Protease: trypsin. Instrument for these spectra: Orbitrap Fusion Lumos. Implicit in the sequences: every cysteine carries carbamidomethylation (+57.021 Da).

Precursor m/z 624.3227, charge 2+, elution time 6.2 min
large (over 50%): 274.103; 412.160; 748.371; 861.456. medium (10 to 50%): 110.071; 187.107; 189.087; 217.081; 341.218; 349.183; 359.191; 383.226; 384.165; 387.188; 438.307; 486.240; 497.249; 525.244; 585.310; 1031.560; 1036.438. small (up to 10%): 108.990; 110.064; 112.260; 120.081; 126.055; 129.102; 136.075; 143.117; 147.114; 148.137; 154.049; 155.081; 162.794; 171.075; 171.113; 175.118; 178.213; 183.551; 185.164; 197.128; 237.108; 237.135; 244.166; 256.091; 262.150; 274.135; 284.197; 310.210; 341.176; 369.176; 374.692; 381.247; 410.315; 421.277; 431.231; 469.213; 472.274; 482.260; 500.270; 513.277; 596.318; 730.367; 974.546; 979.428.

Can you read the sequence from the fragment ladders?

Neutral mass 1246.631 Da (precursor m/z 624.3227, 2+).

Beginning at water plus a proton (19.018), read the y ions from the C-terminus:
y1 175.118: +156.100 = R
y2 262.150: +87.032 = S
y3 349.183: +87.033 = S
y4 486.240: +137.057 = H
y5 585.310: +99.070 = V
y6 748.371: +163.061 = Y
y7 861.456: +113.085 = L/I
y8 974.546: +113.090 = L/I
y9 1031.560: +57.014 = G
MH+ - last y ion: 216.08 = maybe D + T, or E + S; order not shown

b fragments, read from the N-terminus, starting with one proton (1.007):
b2 217.081: +216.074 = maybe D + T, or E + S; order not shown
b3 274.103: +57.022 = G
b4 387.188: +113.085 = L/I
b5 500.270: +113.082 = L/I

So far the sequence reads (216.074 Da)GLLYVHSSR, with masses in place of the unread parts. I and L are not distinguished.

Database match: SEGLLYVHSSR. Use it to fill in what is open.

216.074: SE, 216.075 by calculation
Peptide mass: 1246.631 Da (calculated).

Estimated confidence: 0.99
Labelled peaks:
175.118	y1
262.150	y2
349.183	y3
486.240	y4
585.310	y5
748.371	y6
374.692	y6^2+
861.456	y7
431.231	y7^2+
974.546	y8
1031.560	y9
217.081	b2
274.103	b3
387.188	b4
500.270	b5
469.213	y4-17
730.367	y6-18
256.091	b3-18
369.176	b4-18
482.260	b5-18
189.087	a2
359.191	a4
472.274	a5
143.117	internal-GL-28
171.113	internal-GL
237.135	internal-VH
284.197	internal-GLL
513.277	internal-LYVH
110.071	imm. H
136.075	imm. Y